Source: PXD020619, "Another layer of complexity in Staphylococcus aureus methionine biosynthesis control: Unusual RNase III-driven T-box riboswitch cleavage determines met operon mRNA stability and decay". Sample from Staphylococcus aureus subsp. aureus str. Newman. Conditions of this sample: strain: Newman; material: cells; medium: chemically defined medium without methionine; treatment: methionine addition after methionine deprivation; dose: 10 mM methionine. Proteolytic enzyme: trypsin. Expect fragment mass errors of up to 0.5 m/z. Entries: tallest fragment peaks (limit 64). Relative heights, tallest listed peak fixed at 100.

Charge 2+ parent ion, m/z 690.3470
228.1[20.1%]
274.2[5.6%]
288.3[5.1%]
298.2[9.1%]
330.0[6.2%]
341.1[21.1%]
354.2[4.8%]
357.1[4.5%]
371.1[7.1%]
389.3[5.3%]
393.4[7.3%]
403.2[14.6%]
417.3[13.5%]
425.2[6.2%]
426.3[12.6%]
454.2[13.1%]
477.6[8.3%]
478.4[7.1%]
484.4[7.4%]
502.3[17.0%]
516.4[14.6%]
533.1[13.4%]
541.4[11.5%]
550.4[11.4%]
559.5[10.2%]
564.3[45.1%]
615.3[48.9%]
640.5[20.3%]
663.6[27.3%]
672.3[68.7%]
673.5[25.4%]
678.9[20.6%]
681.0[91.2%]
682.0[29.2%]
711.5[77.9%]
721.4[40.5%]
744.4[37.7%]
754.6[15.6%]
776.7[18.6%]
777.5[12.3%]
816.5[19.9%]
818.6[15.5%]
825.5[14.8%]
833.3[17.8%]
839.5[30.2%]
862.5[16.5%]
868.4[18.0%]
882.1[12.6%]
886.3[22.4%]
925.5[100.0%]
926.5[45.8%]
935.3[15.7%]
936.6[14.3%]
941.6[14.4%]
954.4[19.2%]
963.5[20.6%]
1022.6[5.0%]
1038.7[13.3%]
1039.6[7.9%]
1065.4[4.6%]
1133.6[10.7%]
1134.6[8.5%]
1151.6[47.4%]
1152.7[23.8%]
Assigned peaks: y(3) +NKR 417.3, y(4) +F 564.3, y(5) +F 711.5, y(6) +K 839.5, y(7) +D 954.4, b(2) +(pyro)-QW 298.2, b(3) +Q 426.3, b(4) +D 541.4, b(6) +KF 816.5, b(7) +F 963.5, precursor-H2O++ 681.0
Peptide candidates:
1. (pyro)-QWQDKFFNKR (confidence 99%)
Theoretical neutral mass: 1378.6782 Da | Precursor mass error: +0.9 ppm | Intensity explained: 26% | Bond coverage: 6 of 9 | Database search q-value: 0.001 | Protein: Acetolactate synthase 2 catalytic subunit (CV021_09225, A0A7Z1N393) | Protein positions: 43-52 | Protein's organism: Staphylococcus aureus | Order taken from the database: Q1-W2, N8-R10